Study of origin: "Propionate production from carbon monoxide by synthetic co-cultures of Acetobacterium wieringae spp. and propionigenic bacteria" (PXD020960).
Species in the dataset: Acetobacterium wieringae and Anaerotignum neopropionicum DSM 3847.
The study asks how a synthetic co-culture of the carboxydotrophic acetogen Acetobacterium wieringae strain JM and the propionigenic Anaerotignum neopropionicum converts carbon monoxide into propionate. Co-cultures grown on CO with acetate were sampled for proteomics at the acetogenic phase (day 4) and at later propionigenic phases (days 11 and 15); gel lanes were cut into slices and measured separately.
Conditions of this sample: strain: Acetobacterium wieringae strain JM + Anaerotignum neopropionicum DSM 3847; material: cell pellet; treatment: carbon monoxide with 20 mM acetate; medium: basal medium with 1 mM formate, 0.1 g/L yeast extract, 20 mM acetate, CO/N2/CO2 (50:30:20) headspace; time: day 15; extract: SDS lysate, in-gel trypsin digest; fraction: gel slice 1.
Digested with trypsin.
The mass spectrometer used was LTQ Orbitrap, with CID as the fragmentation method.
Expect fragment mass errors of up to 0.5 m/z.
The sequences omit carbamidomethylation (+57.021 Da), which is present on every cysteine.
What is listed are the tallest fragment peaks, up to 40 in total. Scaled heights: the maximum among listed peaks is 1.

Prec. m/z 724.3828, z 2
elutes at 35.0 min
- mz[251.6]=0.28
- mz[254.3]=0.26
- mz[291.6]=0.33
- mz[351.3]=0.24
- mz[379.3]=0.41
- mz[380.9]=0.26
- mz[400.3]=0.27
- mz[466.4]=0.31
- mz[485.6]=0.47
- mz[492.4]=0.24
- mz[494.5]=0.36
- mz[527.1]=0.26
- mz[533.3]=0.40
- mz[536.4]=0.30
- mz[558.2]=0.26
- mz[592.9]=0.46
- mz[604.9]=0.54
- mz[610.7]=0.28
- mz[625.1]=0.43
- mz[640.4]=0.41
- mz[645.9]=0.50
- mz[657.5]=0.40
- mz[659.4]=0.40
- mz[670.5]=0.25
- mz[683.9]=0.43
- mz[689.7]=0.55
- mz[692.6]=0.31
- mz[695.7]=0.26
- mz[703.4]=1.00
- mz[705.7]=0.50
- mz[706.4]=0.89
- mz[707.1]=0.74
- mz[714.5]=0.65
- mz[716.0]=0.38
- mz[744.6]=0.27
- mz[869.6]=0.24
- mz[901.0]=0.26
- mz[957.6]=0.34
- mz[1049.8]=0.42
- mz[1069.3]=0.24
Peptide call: LAQVSAAEIADGFR
Confidence: uncertain, 45%
Not ruled out: FLGEGARGQGGRNK as its M+1 isotope (outside chance, 10%)
The evidence is split between these peptides.
Measured neutral mass: 1446.751 Da
Peaks accounted for (first sequence):
- mz[251.6]=0.28 = n/a
- mz[254.3]=0.26 = n/a
- mz[291.6]=0.33 = n/a
- mz[351.3]=0.24 = n/a
- mz[379.3]=0.41 = y3
- mz[380.9]=0.26 = n/a
- mz[400.3]=0.27 = n/a
- mz[466.4]=0.31 = n/a
- mz[485.6]=0.47 = n/a
- mz[492.4]=0.24 = n/a
- mz[494.5]=0.36 = y4
- mz[527.1]=0.26 = n/a
- mz[533.3]=0.40 = n/a
- mz[536.4]=0.30 = n/a
- mz[558.2]=0.26 = n/a
- mz[592.9]=0.46 = n/a
- mz[604.9]=0.54 = n/a
- mz[610.7]=0.28 = n/a
- mz[625.1]=0.43 = n/a
- mz[640.4]=0.41 = n/a
- mz[645.9]=0.50 = n/a
- mz[657.5]=0.40 = n/a
- mz[659.4]=0.40 = n/a
- mz[670.5]=0.25 = n/a
- mz[683.9]=0.43 = n/a
- mz[689.7]=0.55 = n/a
- mz[692.6]=0.31 = n/a
- mz[695.7]=0.26 = n/a
- mz[703.4]=1.00 = n/a
- mz[705.7]=0.50 = n/a
- mz[706.4]=0.89 = n/a
- mz[707.1]=0.74 = n/a
- mz[714.5]=0.65 = n/a
- mz[716.0]=0.38 = n/a
- mz[744.6]=0.27 = n/a
- mz[869.6]=0.24 = n/a
- mz[901.0]=0.26 = n/a
- mz[957.6]=0.34 = n/a
- mz[1049.8]=0.42 = n/a
- mz[1069.3]=0.24 = n/a